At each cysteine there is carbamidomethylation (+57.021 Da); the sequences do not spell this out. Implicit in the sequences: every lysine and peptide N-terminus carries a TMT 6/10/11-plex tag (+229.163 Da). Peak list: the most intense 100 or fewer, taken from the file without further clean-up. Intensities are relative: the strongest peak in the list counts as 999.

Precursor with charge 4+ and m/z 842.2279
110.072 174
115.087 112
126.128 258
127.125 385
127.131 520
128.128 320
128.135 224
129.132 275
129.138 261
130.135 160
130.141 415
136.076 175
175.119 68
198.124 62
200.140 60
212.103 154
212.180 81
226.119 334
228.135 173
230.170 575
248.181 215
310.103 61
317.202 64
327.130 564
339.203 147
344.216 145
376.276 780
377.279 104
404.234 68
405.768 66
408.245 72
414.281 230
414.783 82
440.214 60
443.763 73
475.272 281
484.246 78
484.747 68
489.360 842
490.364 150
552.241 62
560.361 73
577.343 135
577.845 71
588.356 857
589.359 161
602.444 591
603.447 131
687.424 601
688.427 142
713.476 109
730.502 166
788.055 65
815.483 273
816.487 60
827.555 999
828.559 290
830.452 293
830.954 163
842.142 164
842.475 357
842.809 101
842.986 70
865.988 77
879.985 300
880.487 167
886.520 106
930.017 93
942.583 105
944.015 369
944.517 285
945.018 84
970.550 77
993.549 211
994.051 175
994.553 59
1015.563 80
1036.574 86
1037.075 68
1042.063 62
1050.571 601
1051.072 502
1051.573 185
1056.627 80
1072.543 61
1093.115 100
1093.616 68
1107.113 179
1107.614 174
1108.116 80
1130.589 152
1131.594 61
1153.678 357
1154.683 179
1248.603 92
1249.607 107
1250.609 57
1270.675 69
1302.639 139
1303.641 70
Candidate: SSALVQAEDGDKVQVNLPNDPQLLK
Posterior probability: 99%
Alternative assignments: none in contention
Modifications: only the fixed ones
Formula: C139[13C]12H252N35[15N]3O47
Theoretical neutral mass: 3364.8811 Da
Precursor error: +0.4 ppm
Intensity explained: 85%
Backbone bonds with an ion: 23 of 24
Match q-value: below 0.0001
Protein: ATP-dependent zinc metalloprotease FtsH (ftsH, Q31RJ0)
Residues whose order the peaks leave open: G10-D11
Annotation: reporter ion at 126.128; reporter ion at 127.125; reporter ion at 127.131; reporter ion at 128.128; reporter ion at 128.135; reporter ion at 129.132; reporter ion at 129.138; reporter ion at 130.135; reporter ion at 130.141; internal-PQ-CO at 198.124; internal-VQ-CO at 200.140; internal-PN at 212.103; internal-PQ at 226.119; internal-VQ at 228.135; intact tag at 230.170; b1 at 317.202; internal-PND at 327.130; internal-PQL at 339.203; y1 at 376.276; y1 13C at 377.279; b2 at 404.234; y5-NH3^2 at 405.768; y5^2 at 414.281; y5^2 13C at 414.783; internal-LPND at 440.214; b3 at 475.272; y2 at 489.360; y2 13C at 490.364; internal-PNDPQ at 552.241; a4 at 560.361; y8^2 at 577.343; y8^2 13C at 577.845; b4 at 588.356; b4 13C at 589.359; y3 at 602.444; y3 13C at 603.447; b5 at 687.424; b5 13C at 688.427; y4-NH3 at 713.476; y4 at 730.502; b6 at 815.483; b6 13C at 816.487; y5 at 827.555; y5 13C at 828.559; b12^2 at 830.452; b12^2 13C at 830.954; b13^2 at 879.985; b13^2 13C at 880.487; b7 at 886.520; y6 at 942.583; b14^2 at 944.015; b14^2 13C at 944.517; b14^2 13C2 at 945.018; b15^2 at 993.549; b15^2 13C at 994.051; b15^2 13C2 at 994.553; b8 at 1015.563; b16-NH3^2 at 1042.063; b16^2 at 1050.571; b16^2 13C at 1051.072; b16^2 13C2 at 1051.573; y7 at 1056.627; b17^2 at 1107.113; b17^2 13C at 1107.614; b17^2 13C2 at 1108.116; b9 at 1130.589; b9 13C at 1131.594; y8 at 1153.678; y8 13C at 1154.683; b11 at 1302.639; b11 13C at 1303.641

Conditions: The sample material stems from Synechococcus elongatus PCC 7942 = FACHB-805. Acetone precipitation, TFE-assisted reduction/alkylation, trypsin/LysC digestion, C18 StageTip cleanup, TMT labelling and pooling; nanoLC C18 125-min gradient on Q Exactive HF-X, top-15 HCD DDA. Experimental condition: strain: PCC 7942; method: TMT labelling, nanoLC-MS/MS Q Exactive HF-X, HCD DDA; mixed conditions: uninduced, 2 h induced, 4 h induced degron system (3 replicates each). The enzyme used for digestion was trypsin.